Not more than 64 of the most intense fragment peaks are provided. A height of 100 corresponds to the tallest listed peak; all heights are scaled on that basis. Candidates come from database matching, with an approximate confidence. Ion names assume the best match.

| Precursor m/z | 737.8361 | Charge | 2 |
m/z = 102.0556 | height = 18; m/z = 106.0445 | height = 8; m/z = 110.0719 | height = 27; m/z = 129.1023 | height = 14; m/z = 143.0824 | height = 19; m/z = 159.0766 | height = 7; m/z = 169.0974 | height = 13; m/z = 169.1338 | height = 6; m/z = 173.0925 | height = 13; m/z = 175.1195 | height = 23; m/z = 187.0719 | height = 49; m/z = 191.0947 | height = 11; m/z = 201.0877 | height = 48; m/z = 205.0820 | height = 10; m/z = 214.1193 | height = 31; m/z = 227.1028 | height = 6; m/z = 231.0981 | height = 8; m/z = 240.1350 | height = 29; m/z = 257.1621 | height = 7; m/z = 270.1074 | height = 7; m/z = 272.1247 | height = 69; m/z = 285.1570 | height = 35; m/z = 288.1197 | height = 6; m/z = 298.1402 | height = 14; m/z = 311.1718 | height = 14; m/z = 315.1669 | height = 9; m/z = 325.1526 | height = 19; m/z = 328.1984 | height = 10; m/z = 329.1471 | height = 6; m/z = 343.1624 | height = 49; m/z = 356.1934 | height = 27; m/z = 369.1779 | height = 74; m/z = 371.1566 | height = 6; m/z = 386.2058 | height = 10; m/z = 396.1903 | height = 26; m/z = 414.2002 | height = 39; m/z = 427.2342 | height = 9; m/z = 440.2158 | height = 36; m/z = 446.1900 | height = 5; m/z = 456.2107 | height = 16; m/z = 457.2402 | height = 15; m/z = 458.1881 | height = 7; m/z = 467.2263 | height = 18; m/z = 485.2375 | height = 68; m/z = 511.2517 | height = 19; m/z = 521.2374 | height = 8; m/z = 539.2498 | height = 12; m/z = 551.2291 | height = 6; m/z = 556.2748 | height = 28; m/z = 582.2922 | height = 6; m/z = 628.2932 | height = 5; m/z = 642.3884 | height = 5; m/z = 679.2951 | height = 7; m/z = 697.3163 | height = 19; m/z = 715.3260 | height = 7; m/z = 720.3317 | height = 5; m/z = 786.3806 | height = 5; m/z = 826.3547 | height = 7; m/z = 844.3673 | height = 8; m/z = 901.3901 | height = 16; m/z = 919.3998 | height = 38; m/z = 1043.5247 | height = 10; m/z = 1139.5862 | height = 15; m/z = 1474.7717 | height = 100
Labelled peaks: 205.0820 = y2+; 551.2291 = y6+; 919.3998 = y10+; 201.0877 = b2+; 272.1247 = b3+; 343.1624 = b4+; 414.2002 = b5+; 485.2375 = b6+; 556.2748 = b7+; 187.0719 = y2-H2O+; 288.1197 = y3-H2O+; 446.1900 = y5-H2O+; 901.3901 = y10-H2O+; 325.1526 = b4-H2O+; 396.1903 = b5-H2O+; 467.2263 = b6-H2O+; 173.0925 = a2+; 315.1669 = a4+; 386.2058 = a5+; 457.2402 = a6+; 143.0824 = internal AA; 159.0766 = internal TG; 169.0974 = internal AP; 214.1193 = internal AAA; 231.0981 = internal TE; 240.1350 = internal AAP; 285.1570 = internal AAAA; 311.1718 = internal AAAP; 369.1779 = internal PAAE; 456.2107 = internal PAAES; 102.0556 = imm E
ID: AEAAAAAPAAESTGTEG (secure, 99%)
Mods: none
Molecular formula: C59H95N17O27
Precursor mass error: -0.5 ppm
Matched intensity: 64%
Backbone bonds with an ion: 8 of 16
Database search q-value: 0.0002
Organism: Streptomyces rimosus
Measured neutral mass: 1473.658 Da
Residues the ladder does not order: A1-E2, P8-E11, S12-T15, E16-G17

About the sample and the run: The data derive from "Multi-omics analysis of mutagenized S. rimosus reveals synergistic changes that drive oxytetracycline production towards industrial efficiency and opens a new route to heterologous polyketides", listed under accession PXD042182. Sampled organism(s): Streptomyces rimosus subsp. rimosus. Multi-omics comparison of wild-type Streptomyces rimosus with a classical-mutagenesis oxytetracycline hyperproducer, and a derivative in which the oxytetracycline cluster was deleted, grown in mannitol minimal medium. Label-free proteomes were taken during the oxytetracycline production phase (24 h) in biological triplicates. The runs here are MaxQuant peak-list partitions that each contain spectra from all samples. The sample: material: cells. Proteins were digested with trypsin. MS/MS acquired on Q Exactive HF. Peaks come from MaxQuant's processed lists, in which most multiply charged fragments are given as 1+.